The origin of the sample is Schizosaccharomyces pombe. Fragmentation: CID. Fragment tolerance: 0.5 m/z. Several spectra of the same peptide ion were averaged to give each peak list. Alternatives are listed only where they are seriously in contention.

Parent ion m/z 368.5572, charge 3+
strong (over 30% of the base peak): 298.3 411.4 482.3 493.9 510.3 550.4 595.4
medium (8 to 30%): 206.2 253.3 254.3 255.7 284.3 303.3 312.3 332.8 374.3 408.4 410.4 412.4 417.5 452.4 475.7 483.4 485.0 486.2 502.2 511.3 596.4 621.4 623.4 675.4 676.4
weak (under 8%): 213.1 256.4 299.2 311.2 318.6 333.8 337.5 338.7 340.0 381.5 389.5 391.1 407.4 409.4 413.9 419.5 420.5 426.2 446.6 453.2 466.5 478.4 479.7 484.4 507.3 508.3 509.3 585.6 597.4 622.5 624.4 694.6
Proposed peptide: ALILVGGFGTR
Assignment confidence: 90%
Modified residues: none
Chemical formula: C51H86N14O13
Matched intensity: 28%
From protein: Mannose-1-phosphate guanyltransferase (mpg1, O74484)
Protein positions: 3-13
Order not shown by the fragments: A1-I3, G7-R11
Assigned peaks:
411.4 → b4
510.3 → b5
298.3 → b3
255.7 → b5 2+
284.3 → b6 2+
511.3 → b5 13C
412.4 → b4 13C